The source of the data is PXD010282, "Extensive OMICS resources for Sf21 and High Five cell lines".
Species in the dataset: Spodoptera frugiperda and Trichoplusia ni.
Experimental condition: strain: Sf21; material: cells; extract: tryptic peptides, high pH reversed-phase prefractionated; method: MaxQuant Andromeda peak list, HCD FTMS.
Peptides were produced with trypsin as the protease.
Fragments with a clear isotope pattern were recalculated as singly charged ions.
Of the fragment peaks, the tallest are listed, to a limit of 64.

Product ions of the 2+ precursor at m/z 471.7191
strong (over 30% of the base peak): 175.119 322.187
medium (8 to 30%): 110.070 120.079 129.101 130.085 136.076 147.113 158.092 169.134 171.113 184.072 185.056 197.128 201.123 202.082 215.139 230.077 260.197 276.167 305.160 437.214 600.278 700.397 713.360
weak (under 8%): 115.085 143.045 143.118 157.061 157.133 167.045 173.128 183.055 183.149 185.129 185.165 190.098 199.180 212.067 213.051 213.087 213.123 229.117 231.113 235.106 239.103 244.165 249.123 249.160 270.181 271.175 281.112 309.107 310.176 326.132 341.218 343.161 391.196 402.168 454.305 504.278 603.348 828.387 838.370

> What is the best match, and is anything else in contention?
* NDLYDFR: 99%

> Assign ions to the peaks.
imm(F) (120.079); imm(Y) (136.076); y1-NH3 (158.092); y1 (175.119); internal DL-CO (201.123); a2 (202.082); b2-H2O (212.067); b2-NH3 (213.051); internal DL (229.117); b2 (230.077); y2-NH3 (305.160); y2 (322.187); b3-NH3 (326.132); b3 (343.161); y3 (437.214); y4 (600.278); y5 (713.360); y6 (828.387)

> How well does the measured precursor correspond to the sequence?
We calculate m/z 471.7194, so the error is -0.7 ppm.

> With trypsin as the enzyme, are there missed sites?
None present.

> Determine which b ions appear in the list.
b2 and b3.